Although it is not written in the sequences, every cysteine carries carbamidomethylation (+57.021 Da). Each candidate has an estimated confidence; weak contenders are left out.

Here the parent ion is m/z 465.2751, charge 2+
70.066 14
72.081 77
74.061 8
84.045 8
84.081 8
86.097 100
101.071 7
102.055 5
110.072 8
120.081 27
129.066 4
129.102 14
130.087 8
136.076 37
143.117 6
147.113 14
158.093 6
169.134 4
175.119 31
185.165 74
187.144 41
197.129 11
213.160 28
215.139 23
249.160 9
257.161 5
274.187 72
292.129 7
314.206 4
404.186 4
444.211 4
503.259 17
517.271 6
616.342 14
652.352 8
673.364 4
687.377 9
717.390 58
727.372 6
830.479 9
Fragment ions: y1 +R (175.119), y2 +V (274.187), y4 +ND (503.259), y5 +L (616.342), y6 +T (717.390), y7 +L (830.479), b2 +VL (213.160), b3 +T (314.206), y1-NH3 (158.093), y2-NH3 (257.161), a2 (185.165), int(LT-CO) (187.144), int(LT-H2O) (197.129), int(LT) (215.139), int(TLND) (444.211), immonium V (72.081), immonium T (74.061), immonium L/I (86.097)
Peptide matches:
1. VLTLNDVR (confidence 99%)
Modified residues: none
Calculated monoisotopic mass: 928.5342 Da
Intensity explained: 73%
Bond coverage: 6 of 7
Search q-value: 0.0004
From protein: Tyrosine-protein kinase receptor ver-3 (ver-3, Q21038)
Location: 94-101
Species: Caenorhabditis elegans
Neutral mass: 928.536 Da
Residues the ladder does not order: N5-D6

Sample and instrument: The study covers Caenorhabditis elegans and Homo sapiens. Digestion protease: trypsin. Run on Q Exactive HF, fragmented with HCD.